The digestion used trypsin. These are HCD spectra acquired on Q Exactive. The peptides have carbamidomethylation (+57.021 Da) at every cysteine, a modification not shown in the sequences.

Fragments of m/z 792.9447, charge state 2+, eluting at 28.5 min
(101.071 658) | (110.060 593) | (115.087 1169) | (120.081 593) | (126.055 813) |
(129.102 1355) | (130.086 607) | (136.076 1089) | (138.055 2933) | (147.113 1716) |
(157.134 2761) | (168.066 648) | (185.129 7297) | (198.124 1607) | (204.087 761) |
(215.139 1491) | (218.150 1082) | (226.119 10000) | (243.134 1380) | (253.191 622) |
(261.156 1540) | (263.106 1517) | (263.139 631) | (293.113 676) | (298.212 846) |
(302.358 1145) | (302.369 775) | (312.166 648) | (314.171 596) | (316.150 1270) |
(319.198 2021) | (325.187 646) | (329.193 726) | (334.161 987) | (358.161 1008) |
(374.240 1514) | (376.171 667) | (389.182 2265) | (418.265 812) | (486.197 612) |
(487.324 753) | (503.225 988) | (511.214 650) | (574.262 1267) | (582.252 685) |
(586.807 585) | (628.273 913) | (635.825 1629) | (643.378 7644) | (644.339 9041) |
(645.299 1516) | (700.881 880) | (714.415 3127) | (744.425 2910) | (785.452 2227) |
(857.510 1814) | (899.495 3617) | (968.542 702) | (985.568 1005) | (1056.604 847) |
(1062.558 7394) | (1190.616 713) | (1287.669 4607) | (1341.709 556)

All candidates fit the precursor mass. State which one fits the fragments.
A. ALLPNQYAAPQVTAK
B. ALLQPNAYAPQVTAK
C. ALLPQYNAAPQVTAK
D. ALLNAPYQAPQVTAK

Option C: ALLPQYNAAPQVTAK. Counting the matched b and y ions gives 13 for A, 12 for B, 15 for C and 11 for D.

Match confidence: 0.99
Fragment annotation: int. PQ (226.119), y12(2+) (644.339), y6 (643.378), y10 (1062.558), b2 (185.129), y12 (1287.669), y9 (899.495), y7 (714.415), a2 (157.134), int. PQY (389.182), y8 (785.452), y3 (319.198), y1 (147.113), y12-NH3(2+) (635.825), int. PQ-CO (198.124), int. PQYNAA (645.299), y1-H2O (129.102), int. PQYNA (574.262), Y immonium (136.076), y2 (218.150), int. PQYN (503.225), y13(2+) (700.881), b3 (298.212), y4 (418.265), y11 (1190.616), Q immonium (101.071), int. PQV (325.187), y1-NH3 (130.086), y11-H2O(2+) (586.807)